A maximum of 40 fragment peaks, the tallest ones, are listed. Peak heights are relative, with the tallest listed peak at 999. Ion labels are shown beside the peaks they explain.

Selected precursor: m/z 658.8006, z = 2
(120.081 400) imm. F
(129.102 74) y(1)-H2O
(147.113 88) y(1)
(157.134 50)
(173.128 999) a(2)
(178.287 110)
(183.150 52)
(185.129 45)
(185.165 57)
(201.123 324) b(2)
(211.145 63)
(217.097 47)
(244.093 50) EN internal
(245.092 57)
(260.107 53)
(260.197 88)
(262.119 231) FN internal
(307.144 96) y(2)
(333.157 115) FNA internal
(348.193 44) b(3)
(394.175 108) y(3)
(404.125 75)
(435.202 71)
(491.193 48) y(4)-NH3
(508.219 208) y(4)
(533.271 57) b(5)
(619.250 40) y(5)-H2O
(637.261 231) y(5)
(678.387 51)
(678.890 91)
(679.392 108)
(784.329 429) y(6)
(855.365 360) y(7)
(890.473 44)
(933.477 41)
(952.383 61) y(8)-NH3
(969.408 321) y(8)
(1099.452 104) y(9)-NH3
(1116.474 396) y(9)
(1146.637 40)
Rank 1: SIFNAFENSC[Carbamidomethyl]K
Conf.: very strong, 99%
PTMs: carbamidomethylation on C10
Chemical formula: C57H85N15O19S
Precursor mass error: -0.0 ppm
Matched intensity: 81%
Bonds covered: 9 of 10
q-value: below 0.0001
Protein: Tudor domain-containing protein 6 (Tdrd6, P61407)
Residues: 1777-1787
Taxon: Mus musculus
Order taken from the database: S1-I2

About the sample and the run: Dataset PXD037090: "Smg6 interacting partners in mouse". This one is from Mus musculus. Adult mouse testis lysate in nondenaturing buffer; IP with anti-SMG6, anti-SMG7 or rabbit IgG on Dynabeads Protein G; washed; nanoLC (C18, 30 min gradient) Orbitrap MS with HCD data-dependent acquisition. Sample conditions: material: chromatoid body from testis; genotype: control (Smg6 floxed, Ngn3-Cre negative); extract: DDX4 immunoprecipitation (chromatoid body isolation). The digesting enzyme was trypsin. These are HCD spectra acquired on LTQ Orbitrap Elite.